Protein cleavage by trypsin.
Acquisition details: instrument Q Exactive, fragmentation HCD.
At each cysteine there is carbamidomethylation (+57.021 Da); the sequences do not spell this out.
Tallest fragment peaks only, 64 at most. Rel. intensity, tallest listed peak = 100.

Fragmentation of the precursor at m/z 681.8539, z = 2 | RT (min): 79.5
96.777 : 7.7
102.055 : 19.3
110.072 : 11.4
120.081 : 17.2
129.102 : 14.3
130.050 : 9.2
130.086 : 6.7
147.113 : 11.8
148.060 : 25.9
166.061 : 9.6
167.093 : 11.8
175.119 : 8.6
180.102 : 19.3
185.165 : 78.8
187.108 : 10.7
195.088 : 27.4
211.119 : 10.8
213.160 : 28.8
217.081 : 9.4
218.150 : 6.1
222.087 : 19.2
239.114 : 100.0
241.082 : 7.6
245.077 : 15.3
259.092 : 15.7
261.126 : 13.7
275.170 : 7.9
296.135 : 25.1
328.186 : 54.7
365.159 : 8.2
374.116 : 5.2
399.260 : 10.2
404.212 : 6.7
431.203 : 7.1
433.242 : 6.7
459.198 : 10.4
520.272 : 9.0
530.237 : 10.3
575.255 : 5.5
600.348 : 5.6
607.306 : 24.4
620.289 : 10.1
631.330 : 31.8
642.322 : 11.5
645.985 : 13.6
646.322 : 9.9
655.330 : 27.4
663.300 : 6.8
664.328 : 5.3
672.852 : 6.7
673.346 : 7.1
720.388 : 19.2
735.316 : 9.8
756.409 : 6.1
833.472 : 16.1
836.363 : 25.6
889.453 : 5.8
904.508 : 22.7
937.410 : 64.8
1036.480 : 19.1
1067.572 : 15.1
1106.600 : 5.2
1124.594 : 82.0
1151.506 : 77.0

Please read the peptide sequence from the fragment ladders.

With m/z 681.8539 and charge 2+, the precursor has a neutral mass of 1361.693 Da.

y series read C-terminus first; origin at water plus a proton (19.018):
y1 147.113: +128.095 = K
y2 218.150: +71.037 = A
y? 433.242: +215.092 = a gap that may be N + T, or Q + S (this step gives no order)
y? 520.272: +87.030 = S
y? 607.306: +87.034 = S
y? 720.388: +113.082 = L/I
y? 833.472: +113.084 = L/I
y? 904.508: +71.036 = A
y? 1067.572: +163.064 = Y
y? 1124.594: +57.022 = G
Spacing between the final y ion and MH+: 238.11 = a gap that may be H + T (this step gives no order)

From a start of one proton (1.007), the b ions read from the N-terminal end:
b2 239.114: +238.107 = a gap that may be H + T (this step gives no order)
b3 296.135: +57.021 = G
b4 459.198: +163.063 = Y
b5 530.237: +71.039 = A
b7 756.409: +226.172 = perhaps L/I + L/I

Partial sequence: <238.107>GYALLSS<215.092>AK. L = Leu or Ile.

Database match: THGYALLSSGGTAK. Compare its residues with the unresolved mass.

238.107: TH, 238.107 by calculation
215.092: GGT, 215.091 by calculation
The whole peptide comes to 1361.694 Da, against 1361.693 measured.

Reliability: 0.99
Peak annotations: H immonium = 110.072, y1-H2O = 129.102, y1-NH3 = 130.086, y1 = 147.113, a2 = 211.119, y2 = 218.150, b2 = 239.114, b3 = 296.135, a4 = 431.203, y5 = 433.242, b4 = 459.198, y6 = 520.272, b5 = 530.237, y7 = 607.306, y13++ = 631.330, parent-H2O++ = 672.852, parent-NH3++ = 673.346, y8 = 720.388, b7 = 756.409, y9 = 833.472, y10 = 904.508, y11 = 1067.572, y12 = 1124.594